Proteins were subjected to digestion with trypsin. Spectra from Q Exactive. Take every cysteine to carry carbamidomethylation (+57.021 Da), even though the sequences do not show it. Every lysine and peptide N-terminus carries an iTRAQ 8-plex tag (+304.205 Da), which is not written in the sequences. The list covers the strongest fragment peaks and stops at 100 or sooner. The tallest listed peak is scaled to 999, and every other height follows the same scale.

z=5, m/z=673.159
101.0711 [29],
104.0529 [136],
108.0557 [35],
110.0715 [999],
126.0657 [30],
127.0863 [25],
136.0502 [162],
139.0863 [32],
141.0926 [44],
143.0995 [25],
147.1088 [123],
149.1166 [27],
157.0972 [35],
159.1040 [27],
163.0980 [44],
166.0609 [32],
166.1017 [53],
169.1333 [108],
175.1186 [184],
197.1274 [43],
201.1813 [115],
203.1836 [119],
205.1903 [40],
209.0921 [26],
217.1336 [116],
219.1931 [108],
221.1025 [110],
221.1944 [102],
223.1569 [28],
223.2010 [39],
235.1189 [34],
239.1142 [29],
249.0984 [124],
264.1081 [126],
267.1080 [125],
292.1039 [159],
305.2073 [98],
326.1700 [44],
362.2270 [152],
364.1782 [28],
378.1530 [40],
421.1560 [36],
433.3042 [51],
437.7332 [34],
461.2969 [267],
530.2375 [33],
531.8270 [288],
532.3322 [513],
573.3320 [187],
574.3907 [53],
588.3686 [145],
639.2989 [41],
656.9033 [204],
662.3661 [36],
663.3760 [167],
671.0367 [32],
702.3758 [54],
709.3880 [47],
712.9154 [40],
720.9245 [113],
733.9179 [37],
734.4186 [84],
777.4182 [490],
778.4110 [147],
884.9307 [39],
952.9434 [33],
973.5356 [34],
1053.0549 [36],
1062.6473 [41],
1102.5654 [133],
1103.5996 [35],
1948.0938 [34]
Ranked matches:
1) GVAMNPVEHPFGGGNH(ox)QHIGKPSTIR | 75%
2) GVAMNPVEH(ox)PFGGGNHQHIGKPSTIR | 15%
Identified fragments, taking the likeliest candidate:
  175.1186 y1+
  573.3320 y5+
  1062.6473 y7+
  531.8270 y7++
  588.3686 y8++
  656.9033 y9++
  720.9245 y10++
  362.2270 b1+
  461.2969 b2+
  532.3322 b3+
  663.3760 b4+
  777.4182 b5+
  973.5356 b7+
  1102.5654 b8+
  884.9307 b15++
  1053.0549 y17-H2O++
  952.9434 b16-NH3++
  433.3042 a2+
  169.1333 internal PV-CO
  197.1274 internal PV
  235.1189 internal HP
  267.1080 internal EH
  326.1700 internal PVE
  101.0711 imm. Q
  104.0529 imm. M
  110.0715 imm. H
  305.2073 intact tag